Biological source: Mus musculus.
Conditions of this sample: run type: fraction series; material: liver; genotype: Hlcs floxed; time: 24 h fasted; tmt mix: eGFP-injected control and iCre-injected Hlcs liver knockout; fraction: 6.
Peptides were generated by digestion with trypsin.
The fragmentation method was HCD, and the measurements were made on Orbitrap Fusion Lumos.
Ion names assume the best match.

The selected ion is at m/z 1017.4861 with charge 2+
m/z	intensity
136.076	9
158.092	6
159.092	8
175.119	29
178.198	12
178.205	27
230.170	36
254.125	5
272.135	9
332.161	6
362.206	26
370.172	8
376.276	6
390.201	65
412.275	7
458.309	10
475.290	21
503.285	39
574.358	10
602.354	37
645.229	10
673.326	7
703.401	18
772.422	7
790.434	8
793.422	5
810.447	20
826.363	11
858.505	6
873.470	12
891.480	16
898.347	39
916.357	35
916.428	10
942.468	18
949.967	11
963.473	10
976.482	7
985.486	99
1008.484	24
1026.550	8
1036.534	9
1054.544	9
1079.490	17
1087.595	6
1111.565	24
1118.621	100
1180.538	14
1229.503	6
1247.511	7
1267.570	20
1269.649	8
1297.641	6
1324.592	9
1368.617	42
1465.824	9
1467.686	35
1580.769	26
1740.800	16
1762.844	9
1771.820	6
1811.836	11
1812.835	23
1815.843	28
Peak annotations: y1 +R (175.119); b1 +[+229.1629]-C[+57.0215] (390.201); b2 +I (503.285); b3 +V (602.354); b4 +T (703.401); b5 +S (790.434); b6 +T (891.480); b7 +Y (1054.544); b8 +G (1111.565); b9 +W (1297.641); y1-NH3 (158.092); y6-CH4SO (673.326); y8-CH4SO (916.428); y9-CH4SO (1079.490); y10-CH4SO (1180.538); y11-CH4SO (1267.570); y12-CH4SO (1368.617); y13-CH4SO (1467.686); y14-CH4SO (1580.769); b5-H2O (772.422); b6-H2O (873.470); b7-H2O (1036.534); a1 (362.206); a2 (475.290); a3 (574.358); a7 (1026.550); a9 (1269.649); p-CH4SO^2+ (985.486); p-H2O^2+ (1008.484); imm(Y) (136.076); imm(W) (159.092); intact tag (230.170)
Likeliest peptide: [+229.1629]-C[+57.0215]IVTSTYGWTANM[+15.9949]ER (0.98)
Modified residues: a TMT 6/10/11-plex tag on the N-terminus, carbamidomethylation on C1 and oxidation on M13; Theoretical neutral mass: 2032.9549 Da; Precursor mass error: +1.3 ppm; Share of listed intensity explained: 59%; Bonds covered: 10 of 14; Observed mass: 2032.958 Da; Termini: one end was not made by the enzyme